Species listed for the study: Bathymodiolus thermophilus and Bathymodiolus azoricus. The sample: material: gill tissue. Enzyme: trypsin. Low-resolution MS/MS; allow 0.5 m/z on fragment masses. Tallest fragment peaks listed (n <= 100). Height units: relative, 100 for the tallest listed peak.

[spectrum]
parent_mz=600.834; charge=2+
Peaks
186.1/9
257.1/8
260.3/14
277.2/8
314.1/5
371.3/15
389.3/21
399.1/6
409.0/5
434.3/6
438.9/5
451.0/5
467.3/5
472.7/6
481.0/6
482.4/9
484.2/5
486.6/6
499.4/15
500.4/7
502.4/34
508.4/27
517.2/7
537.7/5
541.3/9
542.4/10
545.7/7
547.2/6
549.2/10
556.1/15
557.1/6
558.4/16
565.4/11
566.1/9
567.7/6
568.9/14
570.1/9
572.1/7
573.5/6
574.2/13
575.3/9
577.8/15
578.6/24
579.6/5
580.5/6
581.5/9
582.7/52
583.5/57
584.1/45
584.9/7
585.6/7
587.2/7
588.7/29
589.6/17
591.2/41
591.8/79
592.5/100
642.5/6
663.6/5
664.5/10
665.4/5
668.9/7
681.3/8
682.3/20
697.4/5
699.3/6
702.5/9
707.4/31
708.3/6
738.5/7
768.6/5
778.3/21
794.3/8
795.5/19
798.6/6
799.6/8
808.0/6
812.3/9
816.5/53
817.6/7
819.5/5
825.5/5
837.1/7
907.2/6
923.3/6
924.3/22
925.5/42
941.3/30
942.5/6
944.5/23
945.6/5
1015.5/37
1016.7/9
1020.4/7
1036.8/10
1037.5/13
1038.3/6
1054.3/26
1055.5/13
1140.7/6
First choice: ANAQNTVLEIK
Confidence: 0.99
Alternatives: none found
Monoisotopic mass: 1199.6510 Da; Intensity explained: 36%; Cleavages seen: 9 of 10; Residues whose order the peaks leave open: T6-V7
Ions assigned:
y2	260.3
y3	389.3
y4	502.4
y6	702.5
y7	816.5
y8	944.5
y9	1015.5
y9++	508.4
y10++	565.4
b2	186.1
b3	257.1
b7	699.3
b8	812.3
b9	941.3
b10	1054.3
y7-H2O	798.6
b5-H2O	481.0
b7-H2O	681.3
b7-NH3	682.3
b8-H2O	794.3
b9-NH3	924.3
b10-NH3	1037.5
b5 or y9-H2O++	499.4
prec-H2O++	591.8
y7 iso1	817.6
b9 iso1	942.5
y8 iso1	945.6
y9 iso1	1016.7